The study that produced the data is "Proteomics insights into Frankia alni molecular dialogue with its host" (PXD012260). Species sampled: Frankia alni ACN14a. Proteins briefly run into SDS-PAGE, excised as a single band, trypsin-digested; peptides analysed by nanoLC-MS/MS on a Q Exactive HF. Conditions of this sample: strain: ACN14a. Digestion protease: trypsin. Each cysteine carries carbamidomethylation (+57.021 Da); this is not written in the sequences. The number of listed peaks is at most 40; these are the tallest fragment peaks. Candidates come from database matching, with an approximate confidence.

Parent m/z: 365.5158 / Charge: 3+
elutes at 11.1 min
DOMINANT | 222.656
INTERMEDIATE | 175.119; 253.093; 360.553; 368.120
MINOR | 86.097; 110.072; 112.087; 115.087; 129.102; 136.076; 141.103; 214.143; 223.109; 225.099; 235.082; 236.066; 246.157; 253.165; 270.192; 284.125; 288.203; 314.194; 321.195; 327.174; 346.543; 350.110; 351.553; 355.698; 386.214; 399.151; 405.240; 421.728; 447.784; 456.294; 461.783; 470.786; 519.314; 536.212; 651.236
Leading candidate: DHDPADIRR
Reliability: very strong
Precursor error: -0.8 ppm
Matched intensity: 76%
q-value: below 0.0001
Protein: Thioredoxin (FRAAL5903, Q0RDE1)
Protein positions: 193-201
Taxon: Frankia alni
Precursor neutral mass: 1093.526 Da
Order not shown by the fragments: P4-A5, I7-R8
Interpreted peaks: 175.119 is y1, 222.656 is y3(2+), 421.728 is y7(2+), 327.174 is y8(3+), 253.093 is b2, 368.120 is b3, 536.212 is b5, 651.236 is b6, 314.194 is y2-NH3, 214.143 is y3-NH3(2+), 355.698 is y6-NH3(2+), 235.082 is b2-H2O, 350.110 is b3-H2O, 225.099 is a2, 270.192 is int IR, 284.125 is int DPA, 399.151 is int DPAD, 86.097 is immonium L/I, 110.072 is immonium H, 112.087 is immonium R-NH3